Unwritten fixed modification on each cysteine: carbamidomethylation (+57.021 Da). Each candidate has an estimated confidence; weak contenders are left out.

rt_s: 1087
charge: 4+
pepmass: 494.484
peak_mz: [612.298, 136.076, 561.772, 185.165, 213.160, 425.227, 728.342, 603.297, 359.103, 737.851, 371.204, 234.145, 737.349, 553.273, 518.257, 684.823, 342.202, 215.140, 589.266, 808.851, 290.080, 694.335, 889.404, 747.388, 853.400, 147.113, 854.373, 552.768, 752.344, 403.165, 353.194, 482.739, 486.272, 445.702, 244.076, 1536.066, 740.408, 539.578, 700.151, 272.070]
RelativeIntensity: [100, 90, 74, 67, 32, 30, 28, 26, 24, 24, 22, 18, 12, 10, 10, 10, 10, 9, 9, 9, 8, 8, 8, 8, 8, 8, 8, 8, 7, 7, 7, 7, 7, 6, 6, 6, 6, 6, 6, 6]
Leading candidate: VIECSYTSADGQRHHSK (secure)
Mods: only the fixed ones
Formula: C81H127N27O29S
Calculated mass: 1973.9014 Da
Bonds covered: 12 of 16
Organism: Homo sapiens
Neutral mass: 1973.907 Da
Residues whose order the peaks leave open: V1-I2, G11-H14
Fragment ions: Imm-Y (136.076); y1+ (147.113); a2+ (185.165); b2+ (213.160); y2+ (234.145); EC-H2O internal (272.070); EC internal (290.080); b3+ (342.202); y3-H2O+ (353.194); y3+ (371.204); IEC internal (403.165); y7++ (425.227); y8++ (482.739); y9++ (518.257); y10-H2O++ (552.768); y10++ (561.772); b5+ (589.266); y11-H2O++ (603.297); y11++ (612.298); y12-H2O++ (684.823); y13-H2O++ (728.342); y13++ (737.349); y14-NH3++ (808.851)

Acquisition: Organism: Homo sapiens. Sample details: strain: U2OS; extract: His10-SUMO-2 conjugate purification (denaturing). The proteins had been digested by trypsin. Spectra were acquired by HCD fragmentation.